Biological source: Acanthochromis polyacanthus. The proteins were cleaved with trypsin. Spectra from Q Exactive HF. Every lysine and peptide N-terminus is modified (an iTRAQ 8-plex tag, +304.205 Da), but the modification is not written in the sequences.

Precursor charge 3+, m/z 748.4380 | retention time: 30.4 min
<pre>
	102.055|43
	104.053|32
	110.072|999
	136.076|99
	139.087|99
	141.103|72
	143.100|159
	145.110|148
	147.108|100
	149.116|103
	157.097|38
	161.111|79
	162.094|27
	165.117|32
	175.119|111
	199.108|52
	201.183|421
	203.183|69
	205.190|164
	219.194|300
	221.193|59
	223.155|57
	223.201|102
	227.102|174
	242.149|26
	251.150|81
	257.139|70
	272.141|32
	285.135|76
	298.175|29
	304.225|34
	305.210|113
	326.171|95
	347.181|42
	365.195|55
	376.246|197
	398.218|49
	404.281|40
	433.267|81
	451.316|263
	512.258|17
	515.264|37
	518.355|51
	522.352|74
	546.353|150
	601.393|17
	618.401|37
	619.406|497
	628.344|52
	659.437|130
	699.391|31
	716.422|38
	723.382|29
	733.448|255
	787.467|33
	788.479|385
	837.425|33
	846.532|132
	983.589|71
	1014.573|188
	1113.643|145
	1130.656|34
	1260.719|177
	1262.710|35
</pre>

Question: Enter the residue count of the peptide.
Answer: It has 15 residues.

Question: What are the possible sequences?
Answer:
  AGLLEPEVFHLNPAK (almost certain, 99%)

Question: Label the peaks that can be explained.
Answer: 451.316 -> y_1 +K; 522.352 -> y_2 +A; 619.406 -> y_3 +P; 733.448 -> y_4 +N; 846.532 -> y_5 +L; 983.589 -> y_6 +H; 1130.656 -> y_7 +F; 376.246 -> b_1 +A; 433.267 -> b_2 +G; 546.353 -> b_3 +L; 659.437 -> b_4 +L; 788.479 -> b_5 +E; 1014.573 -> b_7 +PE; 1113.643 -> b_8 +V; 1260.719 -> b_9 +F; 699.391 -> b_10(2+) +H; 601.393 -> y_3-H2O; 716.422 -> y_4-NH3; 518.355 -> a_3; 199.108 -> int. EP-CO; 223.155 -> int. HL-CO; 227.102 -> int. EP; 251.150 -> int. HL; 257.139 -> int. FH-CO; 285.135 -> int. FH; 326.171 -> int. PEV; 365.195 -> int. HLN; 398.218 -> int. FHL; 512.258 -> int. FHLN; 723.382 -> int. PEVFHL; 102.055 -> imm. E; 110.072 -> imm. H; 305.210 -> tag ion

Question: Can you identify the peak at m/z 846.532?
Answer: m/z 846.532, ion y_5, the last 5 residues (LNPAK), charge 1+.

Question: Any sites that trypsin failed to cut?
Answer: None.

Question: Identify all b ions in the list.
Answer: b1, b2, b3, b4, b5, b7, b8, b9 and b10.

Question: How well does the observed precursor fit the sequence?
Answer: The calculated m/z comes out at 748.4384, for an error of -0.6 ppm.